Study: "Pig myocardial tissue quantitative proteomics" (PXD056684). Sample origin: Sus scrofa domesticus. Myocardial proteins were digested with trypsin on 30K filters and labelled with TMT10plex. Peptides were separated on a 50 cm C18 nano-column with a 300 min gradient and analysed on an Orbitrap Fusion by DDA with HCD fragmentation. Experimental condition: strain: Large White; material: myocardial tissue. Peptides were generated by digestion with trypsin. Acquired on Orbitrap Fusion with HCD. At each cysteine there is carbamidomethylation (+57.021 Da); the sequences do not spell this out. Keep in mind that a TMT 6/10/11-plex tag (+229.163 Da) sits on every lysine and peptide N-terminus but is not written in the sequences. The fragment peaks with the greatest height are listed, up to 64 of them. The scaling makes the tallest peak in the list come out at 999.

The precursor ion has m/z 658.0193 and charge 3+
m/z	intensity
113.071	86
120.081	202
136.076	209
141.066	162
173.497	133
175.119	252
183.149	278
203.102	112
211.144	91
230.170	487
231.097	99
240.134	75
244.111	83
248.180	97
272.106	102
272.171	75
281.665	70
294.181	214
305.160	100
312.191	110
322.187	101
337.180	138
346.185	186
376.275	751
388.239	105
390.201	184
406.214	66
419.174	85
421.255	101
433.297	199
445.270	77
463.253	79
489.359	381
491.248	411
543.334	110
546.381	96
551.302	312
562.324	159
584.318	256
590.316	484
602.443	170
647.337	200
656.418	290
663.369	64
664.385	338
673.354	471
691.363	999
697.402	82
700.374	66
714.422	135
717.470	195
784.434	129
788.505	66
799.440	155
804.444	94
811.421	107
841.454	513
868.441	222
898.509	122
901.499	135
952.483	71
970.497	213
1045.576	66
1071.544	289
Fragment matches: b4+ (691.36), y7+ (841.45), cleaved tag (230.17), b3+ (590.32), b4-H2O+ (673.35), b2+ (491.25), y9+ (1071.54), int(PL-CO) (183.15), y4+ (584.32), y1+ (175.12), int(TPL-H2O) (294.18), y8+ (970.50), imm(Y) (136.08), imm(F) (120.08), b1+ (390.20), a3+ (562.32), b6+ (901.50), y6+ (784.43), int(TE-CO) (203.10), int(TPL) (312.19), y3+ (421.26), y2+ (322.19), y2-NH3+ (305.16), int(TE) (231.10), int(PL) (211.14), y5+ (697.40), a2+ (463.25), y8-H2O+ (952.48), a4+ (663.37)
Match: CTVTPLTEGSLYVFR, 0.99
Modifications: only the fixed ones
Molecular formula: C86[13C]4H143N20[15N]O26S
Matched intensity: 55%
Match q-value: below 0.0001
Precursor neutral mass: 1971.036 Da
Probably mixed in: SAYLM(ox)GLNSADLLK/3 at m/z 657.37, with y1+ (376.28), b2+ (388.24), y2+ (489.36), b3+ (551.30), y3+ (602.44), b4+ (664.39), y4+ (717.47), y5+ (788.51), b5+ (811.42), b6+ (868.44)